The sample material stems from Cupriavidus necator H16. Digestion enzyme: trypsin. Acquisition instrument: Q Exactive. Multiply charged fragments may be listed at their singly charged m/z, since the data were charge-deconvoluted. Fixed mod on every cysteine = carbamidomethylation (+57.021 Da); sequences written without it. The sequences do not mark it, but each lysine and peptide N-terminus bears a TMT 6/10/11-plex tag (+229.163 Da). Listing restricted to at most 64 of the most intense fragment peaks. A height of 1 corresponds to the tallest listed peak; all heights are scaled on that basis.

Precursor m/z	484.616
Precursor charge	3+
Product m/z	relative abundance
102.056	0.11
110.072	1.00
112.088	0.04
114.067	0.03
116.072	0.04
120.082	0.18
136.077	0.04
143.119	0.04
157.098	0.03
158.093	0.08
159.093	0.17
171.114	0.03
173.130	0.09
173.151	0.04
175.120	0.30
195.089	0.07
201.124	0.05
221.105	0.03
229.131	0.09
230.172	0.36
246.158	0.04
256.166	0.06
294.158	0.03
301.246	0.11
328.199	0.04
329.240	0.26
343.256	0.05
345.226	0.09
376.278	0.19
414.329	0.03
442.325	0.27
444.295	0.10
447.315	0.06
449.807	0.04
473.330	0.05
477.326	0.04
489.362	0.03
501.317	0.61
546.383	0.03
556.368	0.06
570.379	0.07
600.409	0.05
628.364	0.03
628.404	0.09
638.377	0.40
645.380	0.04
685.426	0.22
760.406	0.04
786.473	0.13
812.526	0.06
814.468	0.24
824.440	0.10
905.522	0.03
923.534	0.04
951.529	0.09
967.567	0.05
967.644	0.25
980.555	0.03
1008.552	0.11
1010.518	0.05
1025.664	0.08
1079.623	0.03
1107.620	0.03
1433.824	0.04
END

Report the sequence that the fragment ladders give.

The 3+ precursor at m/z 484.616 corresponds to a neutral mass of 1450.826 Da.

The y series is read from the C-terminus and starts from water plus a proton (19.018):
y1 175.120: +156.102 = R
y2 246.158: +71.038 = A
y3 345.226: +99.068 = V
y4 444.295: +99.069 = V
y5 501.317: +57.022 = G
y6 638.377: +137.060 = H
y 824.440: +186.063 = tentatively W, or A + D, or E + G, order unknown
y 1010.518: +186.078 = W
From the final y ion to the full peptide (MH+): 441.32 = tentatively L/I + V, after taking off the terminal +229.16, order unknown

Beginning at a proton (1.007), read the b ions from the N-terminus:
b1 329.240: +328.233 = V with the terminal +229.16
b2 442.325: +113.085 = L/I
b3 628.404: +186.079 = W
b4 685.426: +57.022 = G
b5 814.468: +129.042 = E
b6 951.529: +137.061 = H
b7 1008.552: +57.023 = G
b8 1107.620: +99.068 = V
From the final b ion to the full peptide (MH+, water subtracted): 326.20 = a gap, left open

Match = VLWGEHGVVAR, mass (calc.) = 1450.825 Da. The ladders do not distinguish L from I.

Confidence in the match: 0.99
Labelled peaks: imm E at 102.056 | imm H at 110.072 | imm R-NH3 at 112.088 | internal VA-CO at 143.119 | internal GV at 157.098 | y1-NH3 at 158.093 | imm W at 159.093 | internal VA at 171.114 | y1 at 175.120 | internal HG at 195.089 | y2-NH3 at 229.131 | cleaved tag at 230.172 | y2 at 246.158 | internal GVV at 256.166 | internal HGV at 294.158 | a1 at 301.246 | y3-NH3 at 328.199 | b1 at 329.240 | y3 at 345.226 | a2 at 414.329 | b2 at 442.325 | y4 at 444.295 | y5 at 501.317 | a3 at 600.409 | b3 at 628.404 | y6 at 638.377 | b4 at 685.426 | a5 at 786.473 | b5 at 814.468 | y8 at 824.440 | a6 at 923.534 | b6 at 951.529 | a7 at 980.555 | b7 at 1008.552 | y9 at 1010.518 | a8 at 1079.623 | b8 at 1107.620